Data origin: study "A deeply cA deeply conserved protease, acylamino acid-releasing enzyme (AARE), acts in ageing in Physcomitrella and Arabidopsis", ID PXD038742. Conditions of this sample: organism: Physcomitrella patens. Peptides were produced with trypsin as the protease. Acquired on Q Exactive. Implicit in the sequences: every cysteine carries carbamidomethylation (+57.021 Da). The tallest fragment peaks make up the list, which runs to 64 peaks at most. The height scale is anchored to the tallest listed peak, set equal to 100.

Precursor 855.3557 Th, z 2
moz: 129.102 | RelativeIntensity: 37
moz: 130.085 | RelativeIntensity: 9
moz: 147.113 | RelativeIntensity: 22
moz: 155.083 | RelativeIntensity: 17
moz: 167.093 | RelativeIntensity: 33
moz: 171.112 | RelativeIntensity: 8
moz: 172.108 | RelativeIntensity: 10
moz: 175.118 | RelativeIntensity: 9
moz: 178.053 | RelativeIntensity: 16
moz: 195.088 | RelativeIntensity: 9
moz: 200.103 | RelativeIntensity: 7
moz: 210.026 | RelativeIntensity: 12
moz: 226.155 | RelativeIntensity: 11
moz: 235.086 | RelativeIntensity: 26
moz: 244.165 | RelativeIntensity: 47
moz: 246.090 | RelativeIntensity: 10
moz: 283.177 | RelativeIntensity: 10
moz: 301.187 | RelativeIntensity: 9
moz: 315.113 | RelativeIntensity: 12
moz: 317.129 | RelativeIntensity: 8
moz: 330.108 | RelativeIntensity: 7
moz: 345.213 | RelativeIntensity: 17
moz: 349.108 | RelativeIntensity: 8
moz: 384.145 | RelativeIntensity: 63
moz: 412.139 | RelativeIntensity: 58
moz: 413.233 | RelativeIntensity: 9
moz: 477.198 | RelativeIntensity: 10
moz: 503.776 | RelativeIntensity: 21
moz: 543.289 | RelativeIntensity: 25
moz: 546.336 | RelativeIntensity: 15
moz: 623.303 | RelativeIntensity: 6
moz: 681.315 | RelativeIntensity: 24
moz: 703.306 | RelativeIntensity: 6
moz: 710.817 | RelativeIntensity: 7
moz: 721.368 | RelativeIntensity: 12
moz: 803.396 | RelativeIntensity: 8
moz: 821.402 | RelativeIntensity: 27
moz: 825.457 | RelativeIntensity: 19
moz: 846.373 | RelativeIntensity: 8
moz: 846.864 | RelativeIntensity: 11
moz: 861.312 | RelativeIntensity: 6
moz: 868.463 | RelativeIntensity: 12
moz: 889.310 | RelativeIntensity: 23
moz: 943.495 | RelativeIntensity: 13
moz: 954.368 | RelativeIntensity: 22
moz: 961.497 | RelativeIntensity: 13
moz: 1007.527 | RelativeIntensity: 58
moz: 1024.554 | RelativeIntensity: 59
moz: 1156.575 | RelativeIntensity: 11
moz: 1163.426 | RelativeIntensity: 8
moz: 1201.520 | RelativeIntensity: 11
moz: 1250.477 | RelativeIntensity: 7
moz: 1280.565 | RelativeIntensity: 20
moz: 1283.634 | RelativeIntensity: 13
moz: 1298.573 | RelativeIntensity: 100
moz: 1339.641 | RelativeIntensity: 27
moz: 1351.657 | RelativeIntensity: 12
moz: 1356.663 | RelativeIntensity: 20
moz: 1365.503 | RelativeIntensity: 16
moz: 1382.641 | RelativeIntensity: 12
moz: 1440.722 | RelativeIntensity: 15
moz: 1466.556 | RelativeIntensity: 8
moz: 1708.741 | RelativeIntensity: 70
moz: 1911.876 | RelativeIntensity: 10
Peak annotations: y11 = 1298.573, a4 = 384.145, b4 = 412.139, y2 = 244.165, y1-H2O = 129.102, y7 = 821.402, b8 = 889.310, y1 = 147.113, y11-H2O = 1280.565, y3 = 345.213, b12 = 1365.503, int PGC = 315.113, y10 = 1201.520, y2-H2O = 226.155, int PTYD = 477.198, y1-NH3 = 130.085, b13 = 1466.556, y7-H2O = 803.396, b11 = 1250.477, y5 = 623.303, a8 = 861.312
Hits:
1. GCGHPGCYPTYDTPK (secure)
Mods: only the fixed ones | Chemical formula: C73H104N20O24S2 | Theoretical neutral mass: 1708.6974 Da | Error: -0.3 ppm | Explained intensity: 41% | From protein: Peptidase C1A papain C-terminal domain-containing protein (LOC112287856, A9S9A1) | Neutral mass: 1708.697 Da